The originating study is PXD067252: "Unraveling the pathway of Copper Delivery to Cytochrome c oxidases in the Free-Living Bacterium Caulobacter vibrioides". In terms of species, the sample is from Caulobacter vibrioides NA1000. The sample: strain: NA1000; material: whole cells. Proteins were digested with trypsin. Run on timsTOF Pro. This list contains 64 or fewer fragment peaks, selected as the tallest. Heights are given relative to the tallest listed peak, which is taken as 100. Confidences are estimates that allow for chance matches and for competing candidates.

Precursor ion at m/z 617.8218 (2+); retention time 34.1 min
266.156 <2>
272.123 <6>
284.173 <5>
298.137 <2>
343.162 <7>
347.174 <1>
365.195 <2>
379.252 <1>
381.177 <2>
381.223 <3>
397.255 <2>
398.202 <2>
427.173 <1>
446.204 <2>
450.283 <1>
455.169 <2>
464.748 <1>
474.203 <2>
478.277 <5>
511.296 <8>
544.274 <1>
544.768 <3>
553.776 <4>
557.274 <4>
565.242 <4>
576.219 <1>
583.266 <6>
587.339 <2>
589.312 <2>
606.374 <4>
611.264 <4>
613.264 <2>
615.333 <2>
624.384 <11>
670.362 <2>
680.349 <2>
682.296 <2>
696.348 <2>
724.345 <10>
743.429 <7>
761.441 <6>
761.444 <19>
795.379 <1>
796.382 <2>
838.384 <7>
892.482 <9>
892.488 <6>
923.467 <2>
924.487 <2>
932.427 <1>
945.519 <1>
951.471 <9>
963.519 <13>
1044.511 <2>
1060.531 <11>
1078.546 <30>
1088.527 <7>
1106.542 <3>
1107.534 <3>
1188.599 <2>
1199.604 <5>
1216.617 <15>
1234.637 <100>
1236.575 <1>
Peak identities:
1234.637 p
1078.546 y9
963.519 y8
624.384 y5
1060.531 y9-H2O
724.345 b7
951.471 b9
892.482 y7
511.296 y4
838.384 b8
1088.527 b10
343.162 b4
272.123 b3
761.441 y6
583.266 a6
478.277 int. HINL
284.173 y2
611.264 b6
381.223 y6++
544.768 b10++
696.348 a7
397.255 y3
474.203 b5
589.312 y10++
446.204 a5
455.169 int. DAMH
365.195 int. HIN
Best hit: GVDAMHINLHK
P(correct): 99%
Modified residues: none; Formula: C53H87N17O15S; Calculated monoisotopic mass: 1233.6288 Da; Error: +0.2 ppm; Bond coverage: 10 of 10; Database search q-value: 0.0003; From protein: Probable glycine dehydrogenase (decarboxylating) subunit 2 (gcvPB, Q9A354); Position in protein: 286-296; Species: Caulobacter vibrioides; Neutral mass: 1233.629 Da; Stretches of unproven order: none